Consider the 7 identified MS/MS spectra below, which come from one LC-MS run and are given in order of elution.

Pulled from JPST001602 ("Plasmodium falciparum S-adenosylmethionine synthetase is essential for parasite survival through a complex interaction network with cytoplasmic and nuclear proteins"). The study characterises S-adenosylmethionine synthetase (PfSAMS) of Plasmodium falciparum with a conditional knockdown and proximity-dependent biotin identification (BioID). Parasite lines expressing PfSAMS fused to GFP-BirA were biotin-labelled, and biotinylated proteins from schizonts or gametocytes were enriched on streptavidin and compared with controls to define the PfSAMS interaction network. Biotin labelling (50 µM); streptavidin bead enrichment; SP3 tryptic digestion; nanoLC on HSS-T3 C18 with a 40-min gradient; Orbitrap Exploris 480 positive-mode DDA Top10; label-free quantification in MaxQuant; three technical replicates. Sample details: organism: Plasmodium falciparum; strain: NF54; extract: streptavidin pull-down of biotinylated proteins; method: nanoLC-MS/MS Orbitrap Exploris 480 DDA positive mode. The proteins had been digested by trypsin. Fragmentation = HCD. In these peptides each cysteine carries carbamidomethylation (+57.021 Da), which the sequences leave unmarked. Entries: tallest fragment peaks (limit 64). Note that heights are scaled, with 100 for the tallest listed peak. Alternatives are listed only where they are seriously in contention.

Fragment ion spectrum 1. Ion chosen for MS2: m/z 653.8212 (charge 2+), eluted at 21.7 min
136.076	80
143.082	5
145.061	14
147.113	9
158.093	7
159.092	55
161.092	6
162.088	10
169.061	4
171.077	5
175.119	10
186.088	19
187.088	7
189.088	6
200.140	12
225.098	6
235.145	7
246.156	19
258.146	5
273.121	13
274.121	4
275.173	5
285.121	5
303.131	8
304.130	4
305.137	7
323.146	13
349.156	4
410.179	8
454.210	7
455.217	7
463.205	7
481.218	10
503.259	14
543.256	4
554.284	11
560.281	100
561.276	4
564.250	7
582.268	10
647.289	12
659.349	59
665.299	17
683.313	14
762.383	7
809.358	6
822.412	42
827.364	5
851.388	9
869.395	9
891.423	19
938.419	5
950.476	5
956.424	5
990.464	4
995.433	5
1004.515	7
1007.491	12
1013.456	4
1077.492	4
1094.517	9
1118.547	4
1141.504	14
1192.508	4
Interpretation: STNIEENMIQK (90%)
Calculated monoisotopic mass: 1305.6235 Da; Bond coverage: 6 of 10; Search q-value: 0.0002
Explained peaks: 147.113 -> y1, 161.092 -> a2, 171.077 -> b2-H2O, 189.088 -> b2, 258.146 -> y2-NH3, 275.173 -> y2, 285.121 -> b3-H2O, 303.131 -> b3, 762.383 -> y6, 891.423 -> y7, 1004.515 -> y8, 1118.547 -> y9

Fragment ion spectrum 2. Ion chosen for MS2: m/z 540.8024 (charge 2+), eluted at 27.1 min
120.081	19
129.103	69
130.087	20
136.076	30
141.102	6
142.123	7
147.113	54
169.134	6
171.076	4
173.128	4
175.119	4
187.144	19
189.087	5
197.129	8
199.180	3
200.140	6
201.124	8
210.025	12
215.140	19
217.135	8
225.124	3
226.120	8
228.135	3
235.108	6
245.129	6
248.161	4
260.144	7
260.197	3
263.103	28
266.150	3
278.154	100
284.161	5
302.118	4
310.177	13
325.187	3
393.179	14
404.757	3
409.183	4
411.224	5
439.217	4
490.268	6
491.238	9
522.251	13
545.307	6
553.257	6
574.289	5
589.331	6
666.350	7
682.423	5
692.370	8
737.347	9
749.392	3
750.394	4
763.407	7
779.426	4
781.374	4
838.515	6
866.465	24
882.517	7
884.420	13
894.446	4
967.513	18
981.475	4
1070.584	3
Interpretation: ITSLLNEYK (99%)
Calculated monoisotopic mass: 1079.5863 Da; Bond coverage: 8 of 8; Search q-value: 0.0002
Explained peaks: 129.103 -> y1-H2O, 130.087 -> y1-NH3, 136.076 -> Imm-Y, 147.113 -> y1, 187.144 -> a2, 197.129 -> b2-H2O, 215.140 -> b2, 284.161 -> b3-H2O, 310.177 -> y2, 439.217 -> y3, 553.257 -> y4, 666.350 -> y5, 779.426 -> y6, 866.465 -> y7, 967.513 -> y8

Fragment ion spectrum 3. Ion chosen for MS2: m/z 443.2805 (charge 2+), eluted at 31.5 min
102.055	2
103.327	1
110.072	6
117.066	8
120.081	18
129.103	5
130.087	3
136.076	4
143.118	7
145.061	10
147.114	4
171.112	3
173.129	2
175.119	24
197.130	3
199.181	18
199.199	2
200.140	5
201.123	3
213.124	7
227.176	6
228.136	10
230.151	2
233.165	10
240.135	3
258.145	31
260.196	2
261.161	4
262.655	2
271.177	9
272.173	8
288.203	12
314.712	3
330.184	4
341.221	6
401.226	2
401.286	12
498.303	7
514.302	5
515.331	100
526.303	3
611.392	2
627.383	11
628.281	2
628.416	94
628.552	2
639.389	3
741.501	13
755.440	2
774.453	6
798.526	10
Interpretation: SGLINIIR (99%)
Calculated monoisotopic mass: 884.5444 Da; Bond coverage: 7 of 7; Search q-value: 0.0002
Explained peaks: 117.066 -> a2, 143.118 -> internal GL-CO, 145.061 -> b2, 171.112 -> internal GL, 175.119 -> y1, 199.181 -> internal LI-CO, 200.140 -> internal IN-CO, 227.176 -> internal LI, 228.136 -> internal IN, 230.151 -> a3, 240.135 -> b3-H2O, 258.145 -> b3, 271.177 -> y2-NH3, 288.203 -> y2, 314.712 -> y5 2+, 341.221 -> internal LIN, 401.286 -> y3, 498.303 -> y4-NH3, 515.331 -> y4, 611.392 -> y5-NH3, 628.416 -> y5, 741.501 -> y6, 798.526 -> y7

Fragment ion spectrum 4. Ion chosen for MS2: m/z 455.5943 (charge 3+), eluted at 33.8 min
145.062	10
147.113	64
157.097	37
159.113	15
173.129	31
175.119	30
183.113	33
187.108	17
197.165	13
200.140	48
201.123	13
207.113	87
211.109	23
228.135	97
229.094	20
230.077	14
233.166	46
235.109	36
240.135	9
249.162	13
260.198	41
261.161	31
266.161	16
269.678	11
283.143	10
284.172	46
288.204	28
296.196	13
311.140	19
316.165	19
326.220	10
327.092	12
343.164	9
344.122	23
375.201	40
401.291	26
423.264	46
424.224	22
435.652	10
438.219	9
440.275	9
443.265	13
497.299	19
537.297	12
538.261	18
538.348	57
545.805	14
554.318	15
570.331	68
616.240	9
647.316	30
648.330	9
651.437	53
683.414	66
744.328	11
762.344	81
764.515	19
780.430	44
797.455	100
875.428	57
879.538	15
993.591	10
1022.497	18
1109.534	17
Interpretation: GSLNNDIIHLLR (99%)
Calculated monoisotopic mass: 1363.7572 Da; Bond coverage: 10 of 11; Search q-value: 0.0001
Explained peaks: 145.062 -> b2, 175.119 -> y1, 240.135 -> b3-H2O, 261.161 -> y4-NH3 2+, 269.678 -> y4 2+, 288.204 -> y2, 326.220 -> y5 2+, 401.291 -> y3, 440.275 -> y7 2+, 497.299 -> y8 2+, 538.348 -> y4, 545.805 -> y9-NH3 2+, 554.318 -> y9 2+, 651.437 -> y5, 764.515 -> y6, 879.538 -> y7, 993.591 -> y8
Likely co-fragmented peptide: GVVSFIDSFEHK (3+, m/z 455.57): 147.113 -> y1, 157.097 -> b2, 284.172 -> y2, 647.316 -> y5, 762.344 -> y6, 875.428 -> y7, 1022.497 -> y8, 1109.534 -> y9

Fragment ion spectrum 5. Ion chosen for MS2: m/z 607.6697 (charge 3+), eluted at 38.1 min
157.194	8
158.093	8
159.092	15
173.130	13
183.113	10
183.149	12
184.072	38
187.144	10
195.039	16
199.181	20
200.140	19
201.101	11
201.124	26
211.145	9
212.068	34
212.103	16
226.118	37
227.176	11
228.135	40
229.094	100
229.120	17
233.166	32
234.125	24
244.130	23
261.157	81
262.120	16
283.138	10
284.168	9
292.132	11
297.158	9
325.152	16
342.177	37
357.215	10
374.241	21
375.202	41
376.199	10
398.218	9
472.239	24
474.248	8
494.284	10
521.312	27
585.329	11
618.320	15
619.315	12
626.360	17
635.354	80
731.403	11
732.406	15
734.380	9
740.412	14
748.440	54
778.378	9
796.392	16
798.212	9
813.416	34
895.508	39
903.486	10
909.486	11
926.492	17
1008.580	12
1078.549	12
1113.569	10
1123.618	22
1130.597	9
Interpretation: NNIIDKDIFINFINK (99%)
Calculated monoisotopic mass: 1819.9832 Da; Bond coverage: 11 of 14; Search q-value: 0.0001
Explained peaks: 199.181 -> internal II-CO, 200.140 -> internal NI-CO, 201.101 -> a2, 201.124 -> internal ID-CO, 212.068 -> b2-NH3, 227.176 -> internal II, 228.135 -> internal NI, 229.094 -> b2, 229.120 -> internal ID, 234.125 -> internal NF-CO, 244.130 -> y2-NH3, 261.157 -> y2, 262.120 -> internal NF, 325.152 -> b3-NH3, 342.177 -> b3, 357.215 -> y3-NH3, 374.241 -> y3, 375.202 -> internal FIN, 472.239 -> internal IDKD, 521.312 -> y4, 618.320 -> y5-NH3, 626.360 -> y10 2+, 635.354 -> y5, 731.403 -> y6-NH3, 740.412 -> y12 2+, 748.440 -> y6, 796.392 -> b7-NH3, 813.416 -> b7, 895.508 -> y7, 926.492 -> b8, 1008.580 -> y8, 1123.618 -> y9

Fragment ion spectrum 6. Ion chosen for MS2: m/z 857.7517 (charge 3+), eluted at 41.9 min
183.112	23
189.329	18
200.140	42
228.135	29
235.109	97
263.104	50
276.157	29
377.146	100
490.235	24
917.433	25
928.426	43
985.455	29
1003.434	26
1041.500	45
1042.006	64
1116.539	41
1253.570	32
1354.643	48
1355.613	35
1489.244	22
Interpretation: DFNILLDDASITHLSFSNEYEK (90%)
Calculated monoisotopic mass: 2570.2177 Da; Bond coverage: 9 of 21; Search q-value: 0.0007
Explained peaks: 200.140 -> internal NI-CO, 228.135 -> internal NI, 235.109 -> a2, 263.104 -> b2, 276.157 -> y2, 377.146 -> b3, 490.235 -> b4, 928.426 -> y16 2+, 1003.434 -> y8, 1041.500 -> y18 2+, 1042.006 -> y18 2+ iso1, 1116.539 -> y9, 1253.570 -> y10, 1354.643 -> y11

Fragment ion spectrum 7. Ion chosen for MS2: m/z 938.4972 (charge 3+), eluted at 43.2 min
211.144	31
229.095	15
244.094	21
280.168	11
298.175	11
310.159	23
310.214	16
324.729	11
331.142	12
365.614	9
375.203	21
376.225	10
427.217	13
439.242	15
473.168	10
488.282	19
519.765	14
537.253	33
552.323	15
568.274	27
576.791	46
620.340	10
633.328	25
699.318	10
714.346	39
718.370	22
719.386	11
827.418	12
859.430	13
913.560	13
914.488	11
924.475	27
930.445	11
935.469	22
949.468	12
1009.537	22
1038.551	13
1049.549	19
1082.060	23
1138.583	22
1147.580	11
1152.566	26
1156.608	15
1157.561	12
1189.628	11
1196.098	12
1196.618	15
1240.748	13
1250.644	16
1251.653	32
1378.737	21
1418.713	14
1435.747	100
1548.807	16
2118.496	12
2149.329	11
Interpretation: DQNDKLPINNILPSIESSSFILNNK (99%)
Calculated monoisotopic mass: 2812.4607 Da; Bond coverage: 13 of 24; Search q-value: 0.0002
Explained peaks: 211.144 -> internal LP, 229.095 -> internal NN, 244.094 -> b2, 280.168 -> internal LPS-H2O, 298.175 -> internal LPS, 375.203 -> y3, 427.217 -> internal PSIE, 473.168 -> b4, 488.282 -> y4, 519.765 -> b9 2+, 568.274 -> b10-NH3 2+, 576.791 -> b10 2+, 633.328 -> b11 2+, 714.346 -> b6, 718.370 -> y13 2+, 924.475 -> b8, 1009.537 -> y9, 1138.583 -> y10, 1152.566 -> b10, 1251.653 -> y11, 1378.737 -> b12, 1418.713 -> y13-NH3, 1435.747 -> y13, 1548.807 -> y14